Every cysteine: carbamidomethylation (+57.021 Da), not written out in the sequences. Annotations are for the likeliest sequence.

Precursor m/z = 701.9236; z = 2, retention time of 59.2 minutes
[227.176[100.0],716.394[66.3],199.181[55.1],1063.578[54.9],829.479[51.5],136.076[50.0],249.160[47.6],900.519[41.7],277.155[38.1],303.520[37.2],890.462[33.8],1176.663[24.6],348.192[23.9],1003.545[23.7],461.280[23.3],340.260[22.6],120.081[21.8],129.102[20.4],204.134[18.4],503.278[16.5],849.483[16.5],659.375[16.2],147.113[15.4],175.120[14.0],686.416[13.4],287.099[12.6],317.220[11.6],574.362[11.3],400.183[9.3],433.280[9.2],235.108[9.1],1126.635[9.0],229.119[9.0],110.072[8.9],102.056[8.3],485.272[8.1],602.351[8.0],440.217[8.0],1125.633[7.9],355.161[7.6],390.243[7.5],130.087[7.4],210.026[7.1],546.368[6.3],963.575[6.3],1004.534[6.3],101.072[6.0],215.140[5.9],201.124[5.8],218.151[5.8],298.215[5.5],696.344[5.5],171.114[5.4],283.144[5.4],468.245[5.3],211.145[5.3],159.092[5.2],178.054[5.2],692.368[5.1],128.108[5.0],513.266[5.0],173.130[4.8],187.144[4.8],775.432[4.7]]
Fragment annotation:
102.056  E immonium
129.102  y1-H2O
130.087  y1-NH3
136.076  Y immonium
147.113  y1
171.114  int. LG
199.181  a2
204.134  y2
227.176  b2
235.108  int. YA
249.160  int. IY-CO
277.155  int. IY
317.220  y3
340.260  b3
348.192  int. IYA
461.280  int. LIYA
485.272  y5-H2O
503.278  y5
546.368  a5
574.362  b5
602.351  y6
659.375  y7
716.394  y8
829.479  y9
900.519  y10
1063.578  y11
1176.663  y12
Match: LLIYALGGVGEIGK [99%]
Modified residues: none | Calculated mass: 1401.8232 Da | Precursor error: +6.8 ppm | Matched intensity: 68% | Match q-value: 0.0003 | Protein: Ribonuclease J (rnj, A0ABT6TJX5) | Position in protein: 10-23 | Observed mass: 1401.833 Da | Residues whose order the peaks leave open: G10-E11

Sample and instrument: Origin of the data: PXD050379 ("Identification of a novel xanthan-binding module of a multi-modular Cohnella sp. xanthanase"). Source organism: Cohnella sp. Protease used: trypsin. Run on Q Exactive HF, fragmented with HCD.